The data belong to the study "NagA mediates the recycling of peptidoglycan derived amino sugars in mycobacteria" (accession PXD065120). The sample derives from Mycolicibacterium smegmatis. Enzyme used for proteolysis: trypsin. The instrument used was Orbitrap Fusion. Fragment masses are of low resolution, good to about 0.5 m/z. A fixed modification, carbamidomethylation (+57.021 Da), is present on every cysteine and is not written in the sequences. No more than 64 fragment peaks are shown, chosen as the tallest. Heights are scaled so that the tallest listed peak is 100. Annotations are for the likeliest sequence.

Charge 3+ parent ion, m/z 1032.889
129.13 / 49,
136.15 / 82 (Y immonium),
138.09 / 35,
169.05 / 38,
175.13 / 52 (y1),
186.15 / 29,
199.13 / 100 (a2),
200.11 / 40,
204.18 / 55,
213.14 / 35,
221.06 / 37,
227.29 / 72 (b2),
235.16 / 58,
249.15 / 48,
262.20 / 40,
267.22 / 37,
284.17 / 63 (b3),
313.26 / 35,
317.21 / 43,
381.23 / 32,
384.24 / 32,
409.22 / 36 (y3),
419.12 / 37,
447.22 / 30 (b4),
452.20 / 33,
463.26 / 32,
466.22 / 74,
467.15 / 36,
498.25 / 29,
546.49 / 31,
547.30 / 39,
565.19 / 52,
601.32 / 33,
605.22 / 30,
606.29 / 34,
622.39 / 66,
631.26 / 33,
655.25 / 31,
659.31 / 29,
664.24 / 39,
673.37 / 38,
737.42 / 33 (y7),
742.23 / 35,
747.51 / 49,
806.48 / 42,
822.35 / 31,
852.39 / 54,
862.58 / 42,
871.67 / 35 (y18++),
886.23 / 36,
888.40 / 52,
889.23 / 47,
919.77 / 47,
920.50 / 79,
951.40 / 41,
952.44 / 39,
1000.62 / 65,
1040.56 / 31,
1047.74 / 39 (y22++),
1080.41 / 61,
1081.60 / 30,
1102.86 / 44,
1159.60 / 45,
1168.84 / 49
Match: LLGYESVIQAALPHISAGGGIVNVSGIASM[Oxidation]R [90%]
PTMs: oxidation on M30
Theoretical neutral mass: 3095.6438 Da
Matched intensity: 19%
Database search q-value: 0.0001
Measured neutral mass: 3095.645 Da
Stretches of unproven order: E5-Q9, A10-P13, H14-V24, S25-A28, S29-M30